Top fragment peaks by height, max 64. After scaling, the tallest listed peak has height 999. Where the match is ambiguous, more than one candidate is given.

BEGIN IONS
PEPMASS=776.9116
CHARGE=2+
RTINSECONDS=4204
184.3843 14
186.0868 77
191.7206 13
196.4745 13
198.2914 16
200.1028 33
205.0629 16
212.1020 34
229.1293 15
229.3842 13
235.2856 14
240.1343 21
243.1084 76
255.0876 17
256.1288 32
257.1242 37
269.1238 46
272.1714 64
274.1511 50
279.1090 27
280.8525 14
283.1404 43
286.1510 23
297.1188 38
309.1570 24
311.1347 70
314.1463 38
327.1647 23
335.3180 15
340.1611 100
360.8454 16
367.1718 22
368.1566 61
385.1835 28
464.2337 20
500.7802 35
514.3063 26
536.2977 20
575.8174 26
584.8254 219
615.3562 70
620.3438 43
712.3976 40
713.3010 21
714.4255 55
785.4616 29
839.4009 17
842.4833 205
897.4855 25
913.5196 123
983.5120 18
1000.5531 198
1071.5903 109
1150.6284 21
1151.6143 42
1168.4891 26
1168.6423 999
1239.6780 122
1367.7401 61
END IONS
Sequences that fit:
#1 GQGAAPASAGAVTGGKPR (prob. 99%)
PTMs: none; Chemical formula: C64H109N23O22; Calculated monoisotopic mass: 1551.8118 Da; Precursor mass error: -2.0 ppm; Matched intensity: 81%; Bond coverage: 13 of 17; Organism: Chlorobaculum tepidum; Specificity: one end was not made by the enzyme
Assignments: 272.1714 (y2+), 514.3063 (y5+), 615.3562 (y6+), 714.4255 (y7+), 785.4616 (y8+), 842.4833 (y9+), 913.5196 (y10+), 1000.5531 (y11+), 500.7802 (y11++), 1071.5903 (y12+), 536.2977 (y12++), 1168.6423 (y13+), 584.8254 (y13++), 1239.6780 (y14+), 620.3438 (y14++), 1367.7401 (y16+), 186.0868 (b2+), 243.1084 (b3+), 314.1463 (b4+), 385.1835 (b5+), 839.4009 (b11+), 1150.6284 (y13-H2O+), 1151.6143 (y13-NH3+), 575.8174 (y13-H2O++), 297.1188 (b4-NH3+), 367.1718 (b5-H2O+), 368.1566 (b5-NH3+), 286.1510 (a4+), 200.1028 (int(GAA)), 240.1343 (int(AAP)), 256.1288 (int(PAS)), 257.1242 (int(QGA)), 327.1647 (int(APAS))

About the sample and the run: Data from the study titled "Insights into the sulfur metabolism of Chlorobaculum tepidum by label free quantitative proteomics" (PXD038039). The sample under study is from Chlorobaculum tepidum TLS. Sample details: material: whole cell lysate; time: 40 hours post incubation. Digestion: trypsin. The technique used to fragment the peptides was HCD.